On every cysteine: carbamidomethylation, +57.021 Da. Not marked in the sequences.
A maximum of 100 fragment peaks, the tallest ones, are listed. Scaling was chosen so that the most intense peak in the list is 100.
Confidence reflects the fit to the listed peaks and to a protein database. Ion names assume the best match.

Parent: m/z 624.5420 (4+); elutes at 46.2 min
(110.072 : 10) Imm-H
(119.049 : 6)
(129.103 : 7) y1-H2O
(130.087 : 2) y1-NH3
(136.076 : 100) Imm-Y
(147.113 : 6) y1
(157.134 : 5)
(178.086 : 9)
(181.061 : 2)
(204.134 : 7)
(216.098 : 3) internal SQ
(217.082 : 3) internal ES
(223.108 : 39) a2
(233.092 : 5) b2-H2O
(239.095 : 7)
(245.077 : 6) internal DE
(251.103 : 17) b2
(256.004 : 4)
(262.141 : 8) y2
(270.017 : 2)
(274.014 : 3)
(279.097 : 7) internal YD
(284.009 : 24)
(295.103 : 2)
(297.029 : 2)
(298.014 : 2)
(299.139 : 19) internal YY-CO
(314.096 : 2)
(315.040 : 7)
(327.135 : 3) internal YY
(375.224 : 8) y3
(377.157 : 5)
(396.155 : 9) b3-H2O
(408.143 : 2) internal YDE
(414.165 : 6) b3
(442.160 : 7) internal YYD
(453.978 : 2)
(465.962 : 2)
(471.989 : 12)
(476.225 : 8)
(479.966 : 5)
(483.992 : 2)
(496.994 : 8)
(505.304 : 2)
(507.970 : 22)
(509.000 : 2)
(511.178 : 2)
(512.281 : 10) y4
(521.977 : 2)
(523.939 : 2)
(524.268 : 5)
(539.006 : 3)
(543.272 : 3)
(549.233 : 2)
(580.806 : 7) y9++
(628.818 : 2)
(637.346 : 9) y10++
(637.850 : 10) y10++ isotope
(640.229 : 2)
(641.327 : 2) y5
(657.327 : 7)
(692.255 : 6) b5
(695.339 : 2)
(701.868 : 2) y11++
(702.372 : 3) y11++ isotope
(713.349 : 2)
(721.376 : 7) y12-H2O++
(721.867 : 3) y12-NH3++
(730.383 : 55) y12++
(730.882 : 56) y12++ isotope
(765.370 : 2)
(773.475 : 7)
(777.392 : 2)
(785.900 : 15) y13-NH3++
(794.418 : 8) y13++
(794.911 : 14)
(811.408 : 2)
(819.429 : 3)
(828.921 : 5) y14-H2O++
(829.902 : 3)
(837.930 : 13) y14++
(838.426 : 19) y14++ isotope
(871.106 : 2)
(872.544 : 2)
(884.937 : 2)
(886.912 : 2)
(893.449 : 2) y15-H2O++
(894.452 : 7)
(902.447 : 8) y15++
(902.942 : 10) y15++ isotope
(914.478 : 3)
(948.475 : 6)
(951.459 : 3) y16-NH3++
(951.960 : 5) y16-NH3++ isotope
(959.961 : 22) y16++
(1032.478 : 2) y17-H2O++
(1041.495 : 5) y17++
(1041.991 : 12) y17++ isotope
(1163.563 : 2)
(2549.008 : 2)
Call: YSYYDESQGEIYRSIEHLDK 0.99
Share of listed intensity explained: 70%; Backbone bonds with an ion: 15 of 19; Taxon: Homo sapiens

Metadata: The sample derives from Homo sapiens. Peptides were generated by digestion with trypsin. Fragmentation type: HCD.